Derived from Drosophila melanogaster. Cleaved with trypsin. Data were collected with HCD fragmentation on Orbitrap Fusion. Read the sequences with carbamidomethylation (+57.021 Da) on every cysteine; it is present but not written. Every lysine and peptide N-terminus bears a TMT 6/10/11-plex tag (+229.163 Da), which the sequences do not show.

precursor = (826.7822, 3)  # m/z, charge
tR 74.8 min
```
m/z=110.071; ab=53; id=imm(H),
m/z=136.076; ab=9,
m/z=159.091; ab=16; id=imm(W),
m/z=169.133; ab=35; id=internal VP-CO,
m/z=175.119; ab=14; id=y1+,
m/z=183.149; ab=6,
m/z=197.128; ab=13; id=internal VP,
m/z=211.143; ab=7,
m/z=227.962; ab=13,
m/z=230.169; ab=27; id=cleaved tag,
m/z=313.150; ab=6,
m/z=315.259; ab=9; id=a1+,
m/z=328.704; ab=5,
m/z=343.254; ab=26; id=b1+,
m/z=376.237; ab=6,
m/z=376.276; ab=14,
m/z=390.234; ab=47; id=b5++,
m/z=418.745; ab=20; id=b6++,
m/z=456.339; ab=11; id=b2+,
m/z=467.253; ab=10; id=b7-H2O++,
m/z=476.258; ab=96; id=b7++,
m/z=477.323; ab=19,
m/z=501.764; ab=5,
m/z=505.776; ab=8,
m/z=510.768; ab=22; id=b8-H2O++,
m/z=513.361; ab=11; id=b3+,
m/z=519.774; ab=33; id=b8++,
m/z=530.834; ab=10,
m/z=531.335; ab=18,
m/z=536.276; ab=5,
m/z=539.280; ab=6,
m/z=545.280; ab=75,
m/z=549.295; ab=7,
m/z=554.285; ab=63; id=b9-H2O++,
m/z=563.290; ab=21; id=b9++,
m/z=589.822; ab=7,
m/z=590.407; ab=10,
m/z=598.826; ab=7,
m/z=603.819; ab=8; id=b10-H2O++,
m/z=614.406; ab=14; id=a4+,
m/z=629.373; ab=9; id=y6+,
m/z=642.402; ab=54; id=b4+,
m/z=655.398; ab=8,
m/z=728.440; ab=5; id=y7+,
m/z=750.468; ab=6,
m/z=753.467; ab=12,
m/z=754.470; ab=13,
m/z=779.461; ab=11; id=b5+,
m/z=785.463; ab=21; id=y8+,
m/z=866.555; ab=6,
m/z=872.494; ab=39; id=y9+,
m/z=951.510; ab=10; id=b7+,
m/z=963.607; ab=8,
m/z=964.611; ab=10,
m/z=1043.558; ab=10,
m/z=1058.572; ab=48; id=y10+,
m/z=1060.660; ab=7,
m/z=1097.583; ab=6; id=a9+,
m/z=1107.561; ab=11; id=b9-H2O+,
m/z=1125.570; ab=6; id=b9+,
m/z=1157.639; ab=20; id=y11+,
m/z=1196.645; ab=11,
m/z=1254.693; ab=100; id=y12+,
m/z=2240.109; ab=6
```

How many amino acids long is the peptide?
22 residues.

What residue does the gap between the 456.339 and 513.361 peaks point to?
Taking the difference yields 57.022, in agreement with glycine (G), residue mass 57.021.

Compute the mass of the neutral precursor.
Mass (neutral) 2477.325 Da, computed as (m/z − 1.00728) × 3.

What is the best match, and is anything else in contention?
1. IIGEHGDSSVPVWSGVNIAGVR - secure

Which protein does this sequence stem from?
L-lactate dehydrogenase (Ldh, Q95028), residues 189 to 210 (other genes whose proteins hold it: 1).

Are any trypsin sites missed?
No.

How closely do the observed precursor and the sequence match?
We calculate m/z 826.7816, so the error is +0.7 ppm.